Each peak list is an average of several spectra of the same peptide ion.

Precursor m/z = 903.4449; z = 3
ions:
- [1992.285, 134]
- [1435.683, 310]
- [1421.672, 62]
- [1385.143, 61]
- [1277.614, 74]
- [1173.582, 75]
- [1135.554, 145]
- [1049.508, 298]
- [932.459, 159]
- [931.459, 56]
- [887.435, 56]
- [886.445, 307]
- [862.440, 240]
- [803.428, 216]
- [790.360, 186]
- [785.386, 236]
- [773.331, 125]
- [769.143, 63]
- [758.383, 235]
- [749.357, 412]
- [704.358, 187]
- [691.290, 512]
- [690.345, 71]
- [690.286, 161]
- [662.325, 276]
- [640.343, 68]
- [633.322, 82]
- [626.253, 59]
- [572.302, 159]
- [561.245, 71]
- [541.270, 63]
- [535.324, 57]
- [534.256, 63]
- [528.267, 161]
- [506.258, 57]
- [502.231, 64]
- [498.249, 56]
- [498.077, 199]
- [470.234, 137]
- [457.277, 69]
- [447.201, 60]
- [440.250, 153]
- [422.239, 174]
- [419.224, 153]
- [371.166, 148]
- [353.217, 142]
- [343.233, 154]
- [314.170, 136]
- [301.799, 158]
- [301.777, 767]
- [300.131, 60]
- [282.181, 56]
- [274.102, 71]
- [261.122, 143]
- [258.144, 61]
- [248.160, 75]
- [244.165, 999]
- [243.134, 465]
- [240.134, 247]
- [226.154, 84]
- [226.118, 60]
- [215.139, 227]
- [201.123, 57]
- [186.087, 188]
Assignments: 215.14 -> a2 | 226.15 -> y2-H2O | 240.13 -> internal VGT-H2O | 243.13 -> b2 | 244.17 -> y2 | 258.14 -> internal VGT | 274.10 -> internal GTD | 314.17 -> b3 | 343.23 -> y3 | 440.25 -> y4-NH3 | 457.28 -> y4 | 506.26 -> a5 | 534.26 -> b5 | 572.30 -> y5 | 633.32 -> b6 | 704.36 -> b7 | 758.38 -> y6 | 803.43 -> b8 | 886.45 -> y7 | 887.44 -> y7 isotope | 1049.51 -> y8 | 1277.61 -> y10 | 1435.68 -> y12
Proposed peptide: IEAGYVAVGQN[+0.9840]AVGTDLYQWDNVPK (prob. 99%)
Calculated mass: 2707.3130 Da

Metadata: Taxon: Escherichia coli. Fragment ions were generated by HCD.